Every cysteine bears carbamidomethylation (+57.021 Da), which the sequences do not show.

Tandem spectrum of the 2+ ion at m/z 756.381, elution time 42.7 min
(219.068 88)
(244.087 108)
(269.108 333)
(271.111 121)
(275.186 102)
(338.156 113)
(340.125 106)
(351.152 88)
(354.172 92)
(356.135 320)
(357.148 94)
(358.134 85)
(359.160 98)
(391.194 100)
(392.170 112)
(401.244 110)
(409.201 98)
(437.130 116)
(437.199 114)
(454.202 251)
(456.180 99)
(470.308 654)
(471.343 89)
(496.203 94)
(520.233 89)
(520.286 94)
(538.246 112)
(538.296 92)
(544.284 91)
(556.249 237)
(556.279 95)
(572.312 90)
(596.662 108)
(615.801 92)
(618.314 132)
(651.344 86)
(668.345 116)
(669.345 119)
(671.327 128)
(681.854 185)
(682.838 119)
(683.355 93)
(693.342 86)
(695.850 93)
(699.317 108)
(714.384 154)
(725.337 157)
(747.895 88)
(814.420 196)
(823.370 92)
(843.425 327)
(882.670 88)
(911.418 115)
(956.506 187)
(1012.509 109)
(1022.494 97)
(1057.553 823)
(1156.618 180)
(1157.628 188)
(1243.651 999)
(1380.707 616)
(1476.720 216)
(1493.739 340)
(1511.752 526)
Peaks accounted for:
y4	470.308
y6	714.384
y7	843.425
y8	956.506
y9	1057.553
y10	1156.618
y11	1243.651
y12	1380.707
b2	269.108
b3	356.135
b5	556.249
b6	669.345
y12-H2O^2	681.854
b4-H2O	437.199
b5-H2O	538.246
precursor	1511.752
y10 iso1	1157.628
Leading candidate: MHSVTLEEDVPVR
Certainty: confident, 99%
Modified residues: none
Calculated monoisotopic mass: 1510.7450 Da
Explained intensity: 53%
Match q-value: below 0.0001
Measured neutral mass: 1510.747 Da
Residues whose order the peaks leave open: E8-D9, V10-R13

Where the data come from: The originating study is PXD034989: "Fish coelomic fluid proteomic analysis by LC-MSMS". The proteins were cleaved with trypsin. Spectra from timsTOF Pro.